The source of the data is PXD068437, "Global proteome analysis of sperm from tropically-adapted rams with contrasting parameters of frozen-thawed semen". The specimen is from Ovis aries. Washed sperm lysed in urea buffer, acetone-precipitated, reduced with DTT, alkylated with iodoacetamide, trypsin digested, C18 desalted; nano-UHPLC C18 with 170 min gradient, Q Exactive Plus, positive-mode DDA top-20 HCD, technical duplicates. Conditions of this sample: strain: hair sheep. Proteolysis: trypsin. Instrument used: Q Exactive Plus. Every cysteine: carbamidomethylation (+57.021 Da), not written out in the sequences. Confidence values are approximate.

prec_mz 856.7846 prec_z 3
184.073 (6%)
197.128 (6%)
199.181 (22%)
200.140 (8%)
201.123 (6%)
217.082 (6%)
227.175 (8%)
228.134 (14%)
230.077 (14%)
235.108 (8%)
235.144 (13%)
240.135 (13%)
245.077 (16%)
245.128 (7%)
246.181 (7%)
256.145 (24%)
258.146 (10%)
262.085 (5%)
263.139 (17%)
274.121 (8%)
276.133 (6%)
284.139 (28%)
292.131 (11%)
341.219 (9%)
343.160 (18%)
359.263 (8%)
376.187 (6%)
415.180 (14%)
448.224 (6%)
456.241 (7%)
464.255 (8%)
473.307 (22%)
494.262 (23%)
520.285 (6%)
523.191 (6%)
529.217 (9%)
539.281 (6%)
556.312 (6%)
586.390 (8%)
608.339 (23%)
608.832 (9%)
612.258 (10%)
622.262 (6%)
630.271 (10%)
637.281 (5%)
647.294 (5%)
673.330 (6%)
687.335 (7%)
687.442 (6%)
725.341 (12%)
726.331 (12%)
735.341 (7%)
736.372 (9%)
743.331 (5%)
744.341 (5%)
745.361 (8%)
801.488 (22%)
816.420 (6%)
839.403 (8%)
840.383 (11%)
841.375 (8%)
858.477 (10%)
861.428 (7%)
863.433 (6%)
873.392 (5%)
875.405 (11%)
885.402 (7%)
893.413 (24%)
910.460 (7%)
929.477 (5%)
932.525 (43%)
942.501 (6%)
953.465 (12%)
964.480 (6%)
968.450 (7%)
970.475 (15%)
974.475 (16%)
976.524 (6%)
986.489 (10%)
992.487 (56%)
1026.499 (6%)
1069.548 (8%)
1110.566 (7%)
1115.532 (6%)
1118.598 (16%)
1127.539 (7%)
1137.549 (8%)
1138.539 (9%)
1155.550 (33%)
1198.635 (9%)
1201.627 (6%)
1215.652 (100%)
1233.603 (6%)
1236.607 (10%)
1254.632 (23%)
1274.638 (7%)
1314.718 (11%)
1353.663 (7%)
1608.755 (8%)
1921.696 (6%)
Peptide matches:
#1 EKLCSFQVYVVPWMNTINLVK, 99%
Modifications: only the fixed ones
Calculated mass: 2567.3280 Da
Mass error: +1.5 ppm
Intensity explained: 56%
Backbone bonds with an ion: 14 of 20
Residues the ladder does not order: E1-K2, L3-Q7, V20-K21
Ions assigned: 246.181 = y2, 359.263 = y3, 473.307 = y4, 586.390 = y5, 687.442 = y6, 801.488 = y7, 932.525 = y8, 1118.598 = y9, 1215.652 = y10, 608.339 = y10++, 1314.718 = y11, 258.146 = b2, 893.413 = b7, 992.487 = b8, 1155.550 = b9, 1254.632 = b10, 1353.663 = b11, 1198.635 = y10-NH3, 240.135 = b2-H2O, 875.405 = b7-H2O, 974.475 = b8-H2O, 1137.549 = b9-H2O, 1138.539 = b9-NH3, 1236.607 = b10-H2O, 197.128 = int. VP, 200.140 = int. QV-CO, 228.134 = int. QV, 235.108 = int. SF, 235.144 = int. VY-CO, 256.145 = int. PW-CO, 263.139 = int. VY, 274.121 = int. LC, 276.133 = int. FQ, 284.139 = int. PW, 341.219 = int. INL, 415.180 = int. PWM, 630.271 = int. PWMNT